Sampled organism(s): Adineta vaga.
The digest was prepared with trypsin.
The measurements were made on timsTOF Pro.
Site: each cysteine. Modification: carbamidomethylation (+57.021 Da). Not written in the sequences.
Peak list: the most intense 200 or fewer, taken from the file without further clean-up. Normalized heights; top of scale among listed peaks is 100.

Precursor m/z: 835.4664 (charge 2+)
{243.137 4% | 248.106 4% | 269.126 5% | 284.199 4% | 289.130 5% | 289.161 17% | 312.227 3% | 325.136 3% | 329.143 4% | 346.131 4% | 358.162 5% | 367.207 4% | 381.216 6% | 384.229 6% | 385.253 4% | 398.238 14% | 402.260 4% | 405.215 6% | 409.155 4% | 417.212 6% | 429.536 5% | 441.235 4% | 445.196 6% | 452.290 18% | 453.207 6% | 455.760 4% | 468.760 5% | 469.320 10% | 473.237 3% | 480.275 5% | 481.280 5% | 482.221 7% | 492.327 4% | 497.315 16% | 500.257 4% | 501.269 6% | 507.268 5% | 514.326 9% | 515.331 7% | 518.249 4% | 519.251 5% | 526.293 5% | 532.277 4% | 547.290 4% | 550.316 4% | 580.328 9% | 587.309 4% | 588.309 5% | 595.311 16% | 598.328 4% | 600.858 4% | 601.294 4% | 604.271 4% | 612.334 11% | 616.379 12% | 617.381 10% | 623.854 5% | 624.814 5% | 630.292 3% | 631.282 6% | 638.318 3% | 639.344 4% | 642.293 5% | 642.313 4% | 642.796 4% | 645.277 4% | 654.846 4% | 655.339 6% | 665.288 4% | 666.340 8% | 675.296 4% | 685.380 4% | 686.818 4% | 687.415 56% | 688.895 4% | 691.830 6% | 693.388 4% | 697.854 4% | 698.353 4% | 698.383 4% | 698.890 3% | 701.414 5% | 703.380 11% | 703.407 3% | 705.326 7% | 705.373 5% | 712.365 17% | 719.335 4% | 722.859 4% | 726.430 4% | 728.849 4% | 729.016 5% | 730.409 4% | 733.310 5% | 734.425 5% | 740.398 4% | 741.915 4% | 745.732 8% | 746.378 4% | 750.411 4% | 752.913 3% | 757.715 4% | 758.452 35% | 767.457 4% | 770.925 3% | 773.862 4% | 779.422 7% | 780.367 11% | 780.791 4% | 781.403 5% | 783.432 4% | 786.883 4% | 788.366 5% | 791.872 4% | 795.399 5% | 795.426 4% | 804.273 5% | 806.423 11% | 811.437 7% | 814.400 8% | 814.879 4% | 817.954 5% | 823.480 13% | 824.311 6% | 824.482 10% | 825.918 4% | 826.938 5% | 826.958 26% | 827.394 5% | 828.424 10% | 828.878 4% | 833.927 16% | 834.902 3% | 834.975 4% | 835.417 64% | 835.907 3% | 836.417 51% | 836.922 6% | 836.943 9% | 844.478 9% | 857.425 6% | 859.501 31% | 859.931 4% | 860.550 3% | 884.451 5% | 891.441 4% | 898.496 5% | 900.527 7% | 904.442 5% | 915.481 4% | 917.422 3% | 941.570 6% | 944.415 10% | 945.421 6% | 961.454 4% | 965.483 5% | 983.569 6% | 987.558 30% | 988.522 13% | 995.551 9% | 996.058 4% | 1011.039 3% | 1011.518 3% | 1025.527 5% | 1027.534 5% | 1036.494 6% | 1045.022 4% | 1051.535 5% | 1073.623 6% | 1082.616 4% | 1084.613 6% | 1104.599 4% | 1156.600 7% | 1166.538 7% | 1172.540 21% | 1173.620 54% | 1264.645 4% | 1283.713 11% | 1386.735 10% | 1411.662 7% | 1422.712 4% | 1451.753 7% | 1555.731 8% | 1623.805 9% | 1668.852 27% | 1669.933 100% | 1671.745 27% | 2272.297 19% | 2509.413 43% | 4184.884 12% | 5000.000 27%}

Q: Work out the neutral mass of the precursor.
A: 1668.918 Da [(m/z − 1.00728) × 2].

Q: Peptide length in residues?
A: Length: 16 residues.

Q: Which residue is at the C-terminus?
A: R = arginine.

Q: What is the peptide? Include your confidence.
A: IGINVDAQTAATLLNR
Estimated confidence: secure

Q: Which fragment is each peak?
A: 284.20 [b3], 289.16 [y2], 329.14 [int NVD], 381.22 [b4-NH3], 398.24 [b4], 480.28 [b5-NH3], 497.32 [b5], 587.31 [y11²⁺], 595.31 [b6-NH3], 612.33 [b6], 616.38 [y5], 617.38 [y5+i], 666.34 [b7-NH3], 687.42 [y6], 750.41 [y14²⁺], 758.45 [y7], 783.43 [a8], 811.44 [b8], 826.96 [parent-NH3²⁺], 859.50 [y8], 987.56 [y9], 1156.60 [y11-NH3], 1173.62 [y11], 1386.74 [y13], 1669.93 [parent]